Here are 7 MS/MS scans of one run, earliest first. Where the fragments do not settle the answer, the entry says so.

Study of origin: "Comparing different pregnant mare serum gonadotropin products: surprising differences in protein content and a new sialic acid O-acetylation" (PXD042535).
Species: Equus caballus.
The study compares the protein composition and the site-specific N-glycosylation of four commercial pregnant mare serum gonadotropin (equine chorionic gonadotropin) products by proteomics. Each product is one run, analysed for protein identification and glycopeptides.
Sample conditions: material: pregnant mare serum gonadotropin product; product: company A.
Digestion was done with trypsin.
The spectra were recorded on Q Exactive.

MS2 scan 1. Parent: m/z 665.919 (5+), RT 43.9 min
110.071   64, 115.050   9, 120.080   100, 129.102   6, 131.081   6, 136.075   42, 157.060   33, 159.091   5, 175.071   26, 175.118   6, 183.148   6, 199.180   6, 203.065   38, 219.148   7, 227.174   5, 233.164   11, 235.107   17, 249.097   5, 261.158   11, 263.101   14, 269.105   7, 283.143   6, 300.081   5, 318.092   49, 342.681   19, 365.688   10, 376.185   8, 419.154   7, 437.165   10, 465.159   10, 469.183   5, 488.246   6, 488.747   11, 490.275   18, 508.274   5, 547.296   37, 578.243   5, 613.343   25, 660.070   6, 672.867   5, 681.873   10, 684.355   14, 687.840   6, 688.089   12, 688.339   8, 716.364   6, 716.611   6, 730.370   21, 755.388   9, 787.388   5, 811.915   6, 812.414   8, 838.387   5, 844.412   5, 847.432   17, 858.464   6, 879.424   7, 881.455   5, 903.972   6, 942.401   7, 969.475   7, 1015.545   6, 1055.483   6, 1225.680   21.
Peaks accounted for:
| m/z | ion |
|---|---|
| 110.071 | H immonium |
| 120.080 | F immonium |
| 136.075 | Y immonium |
| 175.071 | a(2) |
| 175.118 | y(1) |
| 199.180 | internal-LL-CO |
| 203.065 | b(2) |
| 227.174 | internal-LL |
| 233.164 | internal-FL-CO |
| 235.107 | internal-DF-CO |
| 261.158 | internal-FL |
| 263.101 | internal-DF |
| 269.105 | internal-MH |
| 300.081 | b(3)-H2O |
| 318.092 | b(3) |
| 342.681 | y(6)(2+) |
| 376.185 | internal-DFL |
| 437.165 | a(4) |
| 465.159 | b(4) |
| 469.183 | internal-AEMH |
| 490.275 | y(4) |
| 508.274 | y(9)(2+) |
| 547.296 | y(5) |
| 578.243 | b(5) |
| 613.343 | y(11)(2+) |
| 681.873 | y(12)(2+) |
| 684.355 | y(6) |
| 755.388 | y(7) |
| 811.915 | y(14)(2+) |
| 812.414 | y(14)(2+) isotope |
| 847.432 | y(15)(2+) |
| 903.972 | y(16)(2+) |
| 1015.545 | y(9) |
| 1225.680 | y(11) |
Possible sequences:
1. SDDFLLGNHGYDNALAEMHPIFLAHGPAFR (prob. 75%)

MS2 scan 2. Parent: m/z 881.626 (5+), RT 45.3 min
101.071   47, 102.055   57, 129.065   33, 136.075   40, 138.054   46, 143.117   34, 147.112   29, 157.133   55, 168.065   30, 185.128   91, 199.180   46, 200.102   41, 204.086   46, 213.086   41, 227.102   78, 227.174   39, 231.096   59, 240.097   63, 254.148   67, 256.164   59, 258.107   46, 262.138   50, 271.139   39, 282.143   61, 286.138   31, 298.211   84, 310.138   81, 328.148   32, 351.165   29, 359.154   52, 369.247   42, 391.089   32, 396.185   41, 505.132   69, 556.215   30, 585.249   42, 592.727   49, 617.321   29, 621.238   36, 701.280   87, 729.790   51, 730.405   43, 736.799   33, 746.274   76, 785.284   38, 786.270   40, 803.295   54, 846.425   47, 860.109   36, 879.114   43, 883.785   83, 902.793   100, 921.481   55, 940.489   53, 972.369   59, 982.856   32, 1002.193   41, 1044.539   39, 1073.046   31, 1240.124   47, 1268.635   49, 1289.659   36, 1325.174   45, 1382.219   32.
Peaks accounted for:
| m/z | ion |
|---|---|
| 101.071 | a(1) |
| 102.055 | E immonium |
| 136.075 | Y immonium |
| 147.112 | y(1) |
| 256.164 | internal-AAL |
| 262.138 | y(2) |
| 271.139 | internal-QAA |
| 286.138 | internal-AVD |
| 298.211 | internal-ALL |
| 310.138 | internal-PET-H2O |
| 328.148 | internal-PET |
| 359.154 | internal-TEQ |
| 369.247 | internal-AALL |
| 391.089 | internal-C(cam)DD |
| 505.132 | internal-NC(cam)DD |
| 585.249 | internal-PETEQ |
| 617.321 | y(5) |
| 730.405 | y(6) |
| 746.274 | b(6) |
| 879.114 | y(21)(3+) |
| 902.793 | y(22)(3+) |
| 940.489 | y(23)(3+) |
| 972.369 | b(8) |
| 1073.046 | y(17)(2+) |
| 1268.635 | y(20)(2+) |
Possible sequences:
1. QLNC(cam)DDPETEQAALLAVDYINSHIHQGYK(glut)HVLNQIDK (prob. 30%)

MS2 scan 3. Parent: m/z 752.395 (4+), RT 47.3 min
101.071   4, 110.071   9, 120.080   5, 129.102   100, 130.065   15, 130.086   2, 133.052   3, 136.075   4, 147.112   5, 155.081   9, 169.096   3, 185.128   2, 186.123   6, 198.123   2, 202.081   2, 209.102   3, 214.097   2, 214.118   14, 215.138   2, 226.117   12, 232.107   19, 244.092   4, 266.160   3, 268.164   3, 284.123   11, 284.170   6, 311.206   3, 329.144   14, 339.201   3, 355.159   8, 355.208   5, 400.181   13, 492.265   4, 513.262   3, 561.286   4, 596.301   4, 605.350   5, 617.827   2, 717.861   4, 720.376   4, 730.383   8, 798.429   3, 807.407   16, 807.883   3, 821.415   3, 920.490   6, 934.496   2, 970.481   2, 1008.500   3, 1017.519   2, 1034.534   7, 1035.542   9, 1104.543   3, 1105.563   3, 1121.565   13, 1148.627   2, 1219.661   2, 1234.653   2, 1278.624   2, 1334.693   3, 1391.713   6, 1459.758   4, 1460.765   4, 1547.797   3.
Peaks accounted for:
| m/z | ion |
|---|---|
| 110.071 | H immonium |
| 129.102 | a(1) |
| 130.086 | y(1)-NH3 |
| 147.112 | y(1) |
| 155.081 | internal-PG |
| 185.128 | internal-AL |
| 186.123 | a(2) |
| 202.081 | internal-SN |
| 209.102 | internal-HA |
| 214.118 | b(2) |
| 215.138 | internal-LT |
| 226.117 | internal-PGA |
| 244.092 | internal-GDA |
| 266.160 | y(2)-H2O |
| 268.164 | internal-LPG |
| 284.170 | y(2) |
| 329.144 | b(3) |
| 339.201 | internal-LPGA |
| 355.208 | y(3) |
| 400.181 | b(4) |
| 492.265 | y(4) |
| 513.262 | b(5) |
| 561.286 | y(10)(2+) |
| 596.301 | b(6)-H2O |
| 605.350 | y(5) |
| 617.827 | y(11)(2+) |
| 717.861 | b(14)(2+) |
| 720.376 | y(6) |
| 730.383 | y(14)(2+) |
| 798.429 | b(8) |
| 807.407 | y(7) |
| 920.490 | y(8) |
| 934.496 | b(19)-H2O(2+) |
| 1034.534 | y(9) |
| 1104.543 | y(10)-NH3 |
| 1121.565 | y(10) |
| 1234.653 | y(11) |
| 1459.758 | y(14) |
| 1460.765 | y(14) isotope |
| 1547.797 | b(15) |
Possible sequences:
1. (cam)-VGDALTLAVGHLDDLPGALSNLSDLHAHK (prob. 70%)

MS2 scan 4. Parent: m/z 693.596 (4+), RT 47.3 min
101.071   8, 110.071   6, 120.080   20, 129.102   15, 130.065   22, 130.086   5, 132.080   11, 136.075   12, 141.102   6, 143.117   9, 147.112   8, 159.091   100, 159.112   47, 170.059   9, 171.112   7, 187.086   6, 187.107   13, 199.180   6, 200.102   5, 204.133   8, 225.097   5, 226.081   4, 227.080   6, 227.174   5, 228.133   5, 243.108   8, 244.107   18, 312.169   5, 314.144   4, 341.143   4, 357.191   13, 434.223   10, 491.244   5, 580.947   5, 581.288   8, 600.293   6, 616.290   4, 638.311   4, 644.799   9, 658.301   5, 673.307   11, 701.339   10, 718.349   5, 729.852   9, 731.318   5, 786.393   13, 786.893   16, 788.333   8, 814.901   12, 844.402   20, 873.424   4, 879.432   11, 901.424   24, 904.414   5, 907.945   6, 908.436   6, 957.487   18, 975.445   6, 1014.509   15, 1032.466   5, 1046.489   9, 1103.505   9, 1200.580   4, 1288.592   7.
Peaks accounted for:
| m/z | ion |
|---|---|
| 101.071 | Q immonium |
| 110.071 | H immonium |
| 120.080 | F immonium |
| 129.102 | y(1)-H2O |
| 130.086 | y(1)-NH3 |
| 143.117 | internal-GL-CO |
| 147.112 | y(1) |
| 159.091 | W immonium |
| 159.112 | a(2) |
| 171.112 | internal-GL |
| 187.107 | b(2) |
| 199.180 | internal-LI-CO |
| 200.102 | internal-QA |
| 227.174 | internal-LI |
| 228.133 | internal-LN |
| 243.108 | internal-NQ |
| 244.107 | internal-WG |
| 314.144 | internal-NQA |
| 341.143 | b(4)-H2O |
| 357.191 | internal-IWG |
| 434.223 | y(4) |
| 581.288 | y(5) |
| 616.290 | b(6) |
| 673.307 | y(11)(2+) |
| 718.349 | y(6) |
| 729.852 | y(12)(2+) |
| 731.318 | b(7) |
| 786.393 | y(13)(2+) |
| 786.893 | y(13)(2+) isotope |
| 814.901 | y(14)(2+) |
| 844.402 | b(8) |
| 904.414 | y(7) |
| 907.945 | y(15)(2+) |
| 957.487 | b(9) |
| 1032.466 | y(8) |
| 1103.505 | y(9) |
| 1200.580 | b(11) |
Possible sequences:
1. SVDGKEDLIWGLLNQAQE(cam)HFGTEK (prob. 35%)
2. SVDGKEDLIWGLLNQAQEHFGTE(cam)K (prob. 20%)
3. SVDGKEDLIWGLLNQAQEH(cam)FGTEK (prob. 15%)
Same sequence; the site is what is uncertain.

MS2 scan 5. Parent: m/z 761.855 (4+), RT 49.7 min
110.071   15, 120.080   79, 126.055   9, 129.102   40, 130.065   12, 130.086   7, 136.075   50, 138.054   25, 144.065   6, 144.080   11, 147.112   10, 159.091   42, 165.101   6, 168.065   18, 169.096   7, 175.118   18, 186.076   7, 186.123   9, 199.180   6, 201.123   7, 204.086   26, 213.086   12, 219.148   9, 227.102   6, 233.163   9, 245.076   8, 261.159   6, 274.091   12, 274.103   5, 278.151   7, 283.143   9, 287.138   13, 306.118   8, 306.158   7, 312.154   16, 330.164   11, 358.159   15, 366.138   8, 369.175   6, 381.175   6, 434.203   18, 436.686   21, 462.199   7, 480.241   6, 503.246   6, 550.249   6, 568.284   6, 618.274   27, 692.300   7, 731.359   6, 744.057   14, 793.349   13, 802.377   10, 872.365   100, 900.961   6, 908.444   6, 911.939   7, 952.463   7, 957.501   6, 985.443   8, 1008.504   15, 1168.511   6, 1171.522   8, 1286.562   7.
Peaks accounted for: -
Possible sequences: no peptide assigned

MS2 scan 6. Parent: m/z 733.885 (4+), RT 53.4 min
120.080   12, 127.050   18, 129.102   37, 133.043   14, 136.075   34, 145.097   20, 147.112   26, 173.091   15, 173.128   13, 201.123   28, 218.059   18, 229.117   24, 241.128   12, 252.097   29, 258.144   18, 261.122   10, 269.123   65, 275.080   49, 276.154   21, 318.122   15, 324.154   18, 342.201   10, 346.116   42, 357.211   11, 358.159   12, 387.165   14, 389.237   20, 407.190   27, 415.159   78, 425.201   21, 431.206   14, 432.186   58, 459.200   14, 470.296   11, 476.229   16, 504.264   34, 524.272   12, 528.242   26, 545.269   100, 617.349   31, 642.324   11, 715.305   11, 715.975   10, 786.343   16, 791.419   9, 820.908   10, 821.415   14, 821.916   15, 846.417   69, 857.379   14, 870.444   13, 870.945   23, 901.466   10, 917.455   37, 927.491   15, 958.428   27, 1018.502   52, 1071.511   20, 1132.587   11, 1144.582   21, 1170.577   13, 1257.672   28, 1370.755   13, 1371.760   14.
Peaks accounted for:
| m/z | ion |
|---|---|
| 129.102 | y(1)-H2O |
| 136.075 | Y immonium |
| 145.097 | internal-TA-CO |
| 147.112 | y(1) |
| 173.091 | internal-TA |
| 173.128 | internal-TV-CO |
| 201.123 | internal-TV |
| 229.117 | internal-DI |
| 241.128 | a(2) |
| 252.097 | b(2)-NH3 |
| 258.144 | y(2)-H2O |
| 261.122 | internal-PY |
| 269.123 | b(2) |
| 276.154 | y(2) |
| 324.154 | internal-PPE |
| 342.201 | internal-DIL |
| 357.211 | internal-LKD |
| 358.159 | internal-DIE |
| 389.237 | y(3) |
| 415.159 | b(3)-NH3 |
| 425.201 | internal-PPET |
| 432.186 | b(3) |
| 470.296 | internal-LKDI |
| 504.264 | y(4) |
| 524.272 | internal-PPETV |
| 528.242 | b(4)-NH3 |
| 545.269 | b(4) |
| 617.349 | y(5) |
| 642.324 | b(5) |
| 846.417 | y(7) |
| 901.466 | b(15)(2+) |
| 917.455 | y(8) |
| 1018.502 | y(9) |
Possible sequences:
1. (cam)-NPYLPPETVTYLKDILTANDIDIEK (prob. 35%)

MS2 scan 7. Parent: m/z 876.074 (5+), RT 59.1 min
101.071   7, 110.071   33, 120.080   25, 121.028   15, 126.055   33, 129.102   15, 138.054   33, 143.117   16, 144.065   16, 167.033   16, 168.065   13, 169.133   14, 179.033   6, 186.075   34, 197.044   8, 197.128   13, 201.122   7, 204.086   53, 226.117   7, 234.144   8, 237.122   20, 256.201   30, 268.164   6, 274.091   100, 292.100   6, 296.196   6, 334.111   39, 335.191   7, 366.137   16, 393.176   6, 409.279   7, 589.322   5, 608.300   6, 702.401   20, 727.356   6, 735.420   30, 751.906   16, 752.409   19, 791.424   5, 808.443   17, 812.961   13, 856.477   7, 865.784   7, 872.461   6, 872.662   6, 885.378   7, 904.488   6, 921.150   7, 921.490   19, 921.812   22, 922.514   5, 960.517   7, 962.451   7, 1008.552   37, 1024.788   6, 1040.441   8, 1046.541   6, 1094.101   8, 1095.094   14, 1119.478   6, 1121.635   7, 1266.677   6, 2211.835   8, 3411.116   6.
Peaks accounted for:
| m/z | ion |
|---|---|
| 110.071 | H immonium |
| 120.080 | F immonium |
| 129.102 | y(1)-H2O |
| 234.144 | y(2) |
| 268.164 | internal-PAV |
| 296.196 | b(3)-H2O |
| 335.191 | y(3) |
| 589.322 | b(10)-H2O(2+) |
| 735.420 | y(7) |
| 751.906 | b(13)(2+) |
| 752.409 | b(13)(2+) isotope |
| 808.443 | b(14)(2+) |
| 812.961 | y(15)(2+) |
| 856.477 | y(16)(2+) |
| 872.461 | precursor-H2O(5+) |
| 872.662 | precursor-NH3(5+) |
| 904.488 | y(9)-NH3 |
| 921.150 | y(26)(3+) |
| 921.490 | y(26)(3+) isotope |
| 960.517 | y(18)(2+) |
| 1008.552 | y(10) |
| 1094.101 | y(21)(2+) |
| 1121.635 | y(11) |
| 1266.677 | b(11) |
Possible sequences:
1. LLSH(cam)C(cam)LLSTLAVHLPNDFTPAVHASLDKFLSSVSTVLTSK (prob. 30%)